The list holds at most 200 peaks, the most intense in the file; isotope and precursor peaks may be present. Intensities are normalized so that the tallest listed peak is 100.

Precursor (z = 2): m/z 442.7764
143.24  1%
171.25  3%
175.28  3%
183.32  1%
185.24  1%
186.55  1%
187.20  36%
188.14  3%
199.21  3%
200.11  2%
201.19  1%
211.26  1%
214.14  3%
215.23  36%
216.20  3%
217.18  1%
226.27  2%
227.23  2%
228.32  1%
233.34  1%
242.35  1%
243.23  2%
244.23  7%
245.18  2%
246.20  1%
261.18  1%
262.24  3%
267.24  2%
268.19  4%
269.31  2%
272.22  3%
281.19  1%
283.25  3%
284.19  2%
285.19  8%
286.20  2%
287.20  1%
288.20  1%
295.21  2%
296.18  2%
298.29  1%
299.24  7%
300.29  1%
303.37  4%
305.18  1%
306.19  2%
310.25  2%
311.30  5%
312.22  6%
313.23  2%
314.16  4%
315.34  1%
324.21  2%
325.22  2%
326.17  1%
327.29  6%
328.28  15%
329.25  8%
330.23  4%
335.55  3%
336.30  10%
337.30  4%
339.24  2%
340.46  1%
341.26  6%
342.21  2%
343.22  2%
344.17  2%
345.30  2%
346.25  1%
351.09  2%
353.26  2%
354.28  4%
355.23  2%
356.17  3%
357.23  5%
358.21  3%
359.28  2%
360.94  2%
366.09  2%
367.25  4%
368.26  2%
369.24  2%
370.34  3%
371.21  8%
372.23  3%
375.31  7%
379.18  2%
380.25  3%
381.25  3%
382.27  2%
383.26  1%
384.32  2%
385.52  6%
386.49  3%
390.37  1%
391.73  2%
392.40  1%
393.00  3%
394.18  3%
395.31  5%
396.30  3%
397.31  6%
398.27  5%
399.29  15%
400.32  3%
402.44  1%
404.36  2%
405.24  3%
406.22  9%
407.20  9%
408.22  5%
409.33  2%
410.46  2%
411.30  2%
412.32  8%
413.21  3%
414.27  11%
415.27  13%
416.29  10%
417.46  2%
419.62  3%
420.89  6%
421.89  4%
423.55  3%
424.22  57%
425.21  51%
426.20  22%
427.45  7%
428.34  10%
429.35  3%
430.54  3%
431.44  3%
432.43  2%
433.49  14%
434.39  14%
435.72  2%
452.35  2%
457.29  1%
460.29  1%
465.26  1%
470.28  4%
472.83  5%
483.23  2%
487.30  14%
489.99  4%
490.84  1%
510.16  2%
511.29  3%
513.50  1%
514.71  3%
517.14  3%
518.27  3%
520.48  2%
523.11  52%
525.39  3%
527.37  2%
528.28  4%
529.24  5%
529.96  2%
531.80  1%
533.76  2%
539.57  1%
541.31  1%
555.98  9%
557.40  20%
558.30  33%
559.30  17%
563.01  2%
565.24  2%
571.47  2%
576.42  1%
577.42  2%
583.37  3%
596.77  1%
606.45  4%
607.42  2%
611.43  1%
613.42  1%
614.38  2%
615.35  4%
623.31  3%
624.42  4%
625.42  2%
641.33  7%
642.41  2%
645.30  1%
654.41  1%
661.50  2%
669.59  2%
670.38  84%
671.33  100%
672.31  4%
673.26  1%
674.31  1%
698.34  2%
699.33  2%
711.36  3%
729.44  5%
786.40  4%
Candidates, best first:
1. TLLEAIPK [highly likely, 95%]
Modifications: none; Chemical formula: C41H73N9O12; Monoisotopic mass: 883.5379 Da; Explained intensity: 19%; Backbone bonds with an ion: 5 of 7; Source protein: DEAH-box nuclear pre-mRNA splicing factor (CHLRE_08g358563v5, A0A2K3DG81); Residues whose order the peaks leave open: T1-L2, P7-K8
Peak identities:
  187.20 a2
  215.23 b2
  244.23 y2
  328.28 b3
  357.23 y3
  428.34 y4
  528.28 b5
  557.40 y5
  670.38 y6

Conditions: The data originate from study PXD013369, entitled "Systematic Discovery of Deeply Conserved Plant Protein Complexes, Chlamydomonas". Organism(s): Chlamydomonas reinhardtii. Native lysis (liquid N2 grinding, freeze-thaw, NP40 buffer, sonication) or CelLytic PN nuclear extraction; SEC (BioSep-SEC-s4000) or mixed-bed ion exchange (PolyWAX-PolyWAX-PolyCAT); trypsin digestion (SP3 or in solution); C18 desalting; 75 min topspeed CID LC-MS/MS on Orbitrap Fusion or Fusion Lumos. Sample conditions: run type: fraction series; material: whole cells; fraction: 50. The sample was digested using trypsin. Fragmentation type: CID. MS2 resolution: low (0.5 m/z tolerance).